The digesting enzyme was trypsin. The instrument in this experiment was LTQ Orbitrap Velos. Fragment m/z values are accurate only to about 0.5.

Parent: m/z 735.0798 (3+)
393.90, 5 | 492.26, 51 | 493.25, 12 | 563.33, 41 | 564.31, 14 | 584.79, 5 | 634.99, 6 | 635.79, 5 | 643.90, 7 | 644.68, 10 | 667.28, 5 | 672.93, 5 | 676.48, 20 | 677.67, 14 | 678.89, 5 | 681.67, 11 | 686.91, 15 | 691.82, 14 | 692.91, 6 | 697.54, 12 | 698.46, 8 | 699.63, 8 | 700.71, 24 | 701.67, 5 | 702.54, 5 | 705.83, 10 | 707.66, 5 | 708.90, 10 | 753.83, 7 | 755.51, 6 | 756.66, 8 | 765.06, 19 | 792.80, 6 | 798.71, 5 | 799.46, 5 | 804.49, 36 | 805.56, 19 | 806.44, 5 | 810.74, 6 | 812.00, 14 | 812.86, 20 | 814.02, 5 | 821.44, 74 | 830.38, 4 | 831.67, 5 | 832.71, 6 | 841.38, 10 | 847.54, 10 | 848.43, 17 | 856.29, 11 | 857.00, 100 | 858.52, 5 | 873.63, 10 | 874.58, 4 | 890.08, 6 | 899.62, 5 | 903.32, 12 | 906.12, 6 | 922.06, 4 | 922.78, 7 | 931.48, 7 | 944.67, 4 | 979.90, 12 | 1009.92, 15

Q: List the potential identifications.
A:
1. SVGVIKLPYASNGIQIAPYGR (99%)

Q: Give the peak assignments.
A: [(492.26, "y(4)"), (493.25, "y(4) M+1"), (563.33, "y(5)"), (564.31, "y(5) M+1"), (643.90, "b(13)++"), (676.48, "y(6)"), (697.54, "b(7)"), (700.71, "b(14)++"), (804.49, "y(7)"), (805.56, "y(7) M+1"), (812.00, "b(16)-H2O++"), (821.44, "b(16)++"), (847.54, "b(17)-H2O++")]

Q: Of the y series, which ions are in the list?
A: y4, y5, y6 and y7.

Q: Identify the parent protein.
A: Mucin-6 (MUC6, F1NBL0), residues 73 to 93; it is shared, with other genes numbering 2.

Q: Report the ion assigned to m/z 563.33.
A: That's y(5) at m/z 563.33, in other words the last 5 residues (APYGR), charge 1+.

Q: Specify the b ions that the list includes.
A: b7, b13, b14 and b16.